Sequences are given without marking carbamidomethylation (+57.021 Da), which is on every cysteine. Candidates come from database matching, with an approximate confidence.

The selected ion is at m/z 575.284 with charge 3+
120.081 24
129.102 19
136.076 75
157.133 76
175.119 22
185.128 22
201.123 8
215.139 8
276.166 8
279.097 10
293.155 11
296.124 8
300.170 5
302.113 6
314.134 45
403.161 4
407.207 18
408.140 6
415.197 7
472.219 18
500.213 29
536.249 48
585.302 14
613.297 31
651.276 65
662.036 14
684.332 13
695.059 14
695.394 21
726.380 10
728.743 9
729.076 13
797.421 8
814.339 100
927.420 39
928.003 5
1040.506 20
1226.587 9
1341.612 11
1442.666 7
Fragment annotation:
175.12	y(1)
276.17	y(2)
407.21	y(3)
536.25	y(4)
651.28	y(5)
814.34	y(6)
927.42	y(7)
1040.51	y(8)
1226.59	y(9)
1341.61	y(10)
1442.67	y(11)
185.13	b(2)
684.33	b(6)
797.42	b(7)
157.13	a(2)
279.10	int(YD)
296.12	int(PTD-H2O)
300.17	int(WL)
302.11	int(DW)
314.13	int(PTD)
403.16	int(TDW)
408.14	int(YDE)
415.20	int(DWL)
500.21	int(PTDW)
613.30	int(PTDWL)
726.38	int(PTDWLI)
136.08	imm. Y
Best hit: ALPTDWLIYDEMTR (0.99)
Elemental formula: C78H118N18O24S
Cleavages seen: 12 of 13
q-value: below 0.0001
From protein: 3'-5' RNA helicase YTHDC2 (YTHDC2, Q9H6S0)
Protein positions: 1029-1042
Taxon: Homo sapiens
Neutral mass: 1722.830 Da

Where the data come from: Derived from Homo sapiens. Proteins were proteolysed with trypsin. For these spectra the fragmentation method was HCD.